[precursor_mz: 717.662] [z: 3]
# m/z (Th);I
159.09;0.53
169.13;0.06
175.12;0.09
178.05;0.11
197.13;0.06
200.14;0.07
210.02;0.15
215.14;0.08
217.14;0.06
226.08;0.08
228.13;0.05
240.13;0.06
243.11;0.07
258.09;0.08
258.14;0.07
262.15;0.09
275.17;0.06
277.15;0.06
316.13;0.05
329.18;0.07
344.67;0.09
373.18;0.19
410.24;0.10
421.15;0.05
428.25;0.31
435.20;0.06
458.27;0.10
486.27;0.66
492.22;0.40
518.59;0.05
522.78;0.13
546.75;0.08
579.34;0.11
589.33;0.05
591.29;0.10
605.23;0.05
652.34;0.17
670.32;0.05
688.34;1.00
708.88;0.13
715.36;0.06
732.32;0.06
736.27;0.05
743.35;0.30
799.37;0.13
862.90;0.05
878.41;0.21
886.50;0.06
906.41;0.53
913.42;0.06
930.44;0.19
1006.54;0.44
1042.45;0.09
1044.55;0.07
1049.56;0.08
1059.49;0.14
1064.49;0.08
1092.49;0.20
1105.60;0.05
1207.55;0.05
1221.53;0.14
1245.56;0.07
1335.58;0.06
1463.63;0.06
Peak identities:
y(2)	275.17
y(3)	435.20
y(4)	492.22
y(5)	591.29
y(6)	688.34
y(6) 2+	344.67
y(8)	930.44
y(9)	1059.49
y(10)	1245.56
b(3)	373.18
b(4)	486.27
b(6)	743.35
b(7)	906.41
b(8)	1092.49
b(8) 2+	546.75
b(9)	1221.53
b(10)	1335.58
b(11)	1463.63
b(11) 2+	732.32
y(2)-NH3	258.14
y(7)-NH3	799.37
y(8)-NH3	913.42
y(9)-NH3	1042.45
a(4)	458.27
a(6)	715.36
a(7)	878.41
a(8)	1064.49
internal-PV-CO	169.13
internal-PV	197.13
internal-NQ	243.11
internal-PC[Carbamidomethyl]	258.09
internal-WE	316.13
internal-PC[Carbamidomethyl]Y	421.15
internal-PC[Carbamidomethyl]YWE	736.27
imm(W)	159.09
Best candidate: RSEIPC[Carbamidomethyl]YWENQPVGC[Carbamidomethyl]QK
Estimated confidence: almost certain
Mods: carbamidomethylation on C6 and carbamidomethylation on C15; Intensity explained: 68%; Source protein: Zinc finger CCCH domain-containing protein 11A (Zc3h11a, Q6NZF1); Residues: 61-77; Organism: Mus musculus

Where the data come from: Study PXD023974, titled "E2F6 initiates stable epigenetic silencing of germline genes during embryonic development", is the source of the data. Taxonomy: Mus musculus. The instrument was Q Exactive Plus.